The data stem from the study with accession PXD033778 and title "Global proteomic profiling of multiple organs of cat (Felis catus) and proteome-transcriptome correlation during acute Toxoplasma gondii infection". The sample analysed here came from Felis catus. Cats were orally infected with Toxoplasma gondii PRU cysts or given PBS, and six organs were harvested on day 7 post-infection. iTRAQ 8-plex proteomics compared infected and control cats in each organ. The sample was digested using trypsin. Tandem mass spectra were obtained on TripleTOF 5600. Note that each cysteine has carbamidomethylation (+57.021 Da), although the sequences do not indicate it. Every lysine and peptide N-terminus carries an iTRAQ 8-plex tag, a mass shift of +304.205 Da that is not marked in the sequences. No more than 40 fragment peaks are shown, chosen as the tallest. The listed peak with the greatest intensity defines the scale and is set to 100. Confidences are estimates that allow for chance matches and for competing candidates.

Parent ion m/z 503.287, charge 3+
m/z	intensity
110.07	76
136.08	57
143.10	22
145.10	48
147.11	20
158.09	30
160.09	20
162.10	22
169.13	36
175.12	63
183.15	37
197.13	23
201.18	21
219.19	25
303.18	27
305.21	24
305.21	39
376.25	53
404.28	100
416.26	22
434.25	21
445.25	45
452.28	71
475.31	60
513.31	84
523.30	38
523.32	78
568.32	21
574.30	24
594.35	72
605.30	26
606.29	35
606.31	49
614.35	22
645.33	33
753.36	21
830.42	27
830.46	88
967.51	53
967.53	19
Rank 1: FAAATGATPIAGR [99%]
PTMs: only the fixed ones
Molecular formula: C60[13C]7H110N19[15N]O19
Intensity explained: 31%
Backbone bonds with an ion: 7 of 12
Protein: Small ribosomal subunit protein uS2 (RPSA, A0ABI7WWY9)
Position in protein: 90-102
Taxon: Felis catus
Matched peaks: 175.12 -> y1, 303.18 -> y3, 416.26 -> y4, 513.31 -> y5, 452.28 -> b1, 523.32 -> b2, 594.35 -> b3, 158.09 -> y1-NH3, 967.53 -> y11-H2O, 305.21 -> cleaved tag